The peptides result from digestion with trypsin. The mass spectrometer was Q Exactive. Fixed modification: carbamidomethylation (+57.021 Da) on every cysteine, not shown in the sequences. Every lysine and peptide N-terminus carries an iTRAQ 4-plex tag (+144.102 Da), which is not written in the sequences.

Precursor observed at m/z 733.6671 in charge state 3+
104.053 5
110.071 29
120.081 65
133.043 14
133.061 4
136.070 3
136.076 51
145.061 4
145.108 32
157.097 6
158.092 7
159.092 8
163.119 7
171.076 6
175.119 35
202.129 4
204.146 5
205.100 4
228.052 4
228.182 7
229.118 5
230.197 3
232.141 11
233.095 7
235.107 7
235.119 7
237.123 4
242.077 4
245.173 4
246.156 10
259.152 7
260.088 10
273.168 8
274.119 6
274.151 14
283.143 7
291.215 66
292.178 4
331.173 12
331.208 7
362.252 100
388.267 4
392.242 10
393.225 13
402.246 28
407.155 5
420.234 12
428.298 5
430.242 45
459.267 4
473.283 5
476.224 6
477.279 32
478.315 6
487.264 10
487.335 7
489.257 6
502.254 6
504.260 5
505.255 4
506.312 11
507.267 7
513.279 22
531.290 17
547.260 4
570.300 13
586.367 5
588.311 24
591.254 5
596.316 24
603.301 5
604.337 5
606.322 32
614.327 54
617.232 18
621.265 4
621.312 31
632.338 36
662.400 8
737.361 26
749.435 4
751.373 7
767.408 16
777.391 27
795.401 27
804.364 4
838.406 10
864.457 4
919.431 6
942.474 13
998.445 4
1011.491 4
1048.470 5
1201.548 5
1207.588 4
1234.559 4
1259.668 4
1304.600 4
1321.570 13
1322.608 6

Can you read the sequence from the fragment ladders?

At charge 3+, a precursor m/z of 733.6671 gives a neutral mass of 2197.979 Da.

Stepping through the y ions from the C-terminus, beginning from water plus a proton (19.018):
y1 291.215: +272.197 = K(+144.10)
y2 362.252: +71.037 = A
y3 477.279: +115.027 = D
y4 606.322: +129.043 = E
y5 737.361: +131.039 = M
y6 838.406: +101.045 = T
y7 998.445: +160.039 = C(+57.02)
Beyond the last y ion, up to the whole peptide (MH+): 1200.54 = a gap (residues unknown)

b ladder (N-terminus first), start = proton (1.007):
b1 274.151: +273.144 = E with the terminal +144.10
b2 331.173: +57.022 = G
b3 430.242: +99.069 = V
b4 531.290: +101.048 = T
b5 632.338: +101.048 = T
b6 795.401: +163.063 = Y
b7 942.474: +147.073 = F
b(n) 1201.548: +259.074 = a gap (residues unknown)

What the steps support is EGVTTYF(259.074 Da)CTMEDAK; they leave the rest open.

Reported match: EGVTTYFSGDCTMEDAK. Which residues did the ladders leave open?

Gap 259.074 -> SGD (259.080)
Peptide mass: 2197.975 Da (calculated).

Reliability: 99%
Identified fragments: {"104.053": "immonium M", "120.081": "immonium F", "133.043": "immonium C(cam)", "136.076": "immonium Y", "145.061": "internal-SG", "145.108": "intact tag", "157.097": "internal-GV", "205.100": "internal-TM-CO", "233.095": "internal-TM", "235.107": "internal-FS", "242.077": "internal-SGD-H2O", "246.156": "a1", "260.088": "internal-SGD", "274.151": "b1", "291.215": "y1", "331.173": "b2", "362.252": "y2", "402.246": "a3", "407.155": "internal-FSGD", "430.242": "b3", "459.267": "y3-H2O", "477.279": "y3", "513.279": "b4-H2O", "531.290": "b4", "588.311": "y4-H2O", "606.322": "y4", "614.327": "b5-H2O", "632.338": "b5", "737.361": "y5", "767.408": "a6", "777.391": "b6-H2O", "795.401": "b6", "838.406": "y6", "942.474": "b7", "998.445": "y7", "1011.491": "b8-H2O", "1201.548": "b10"}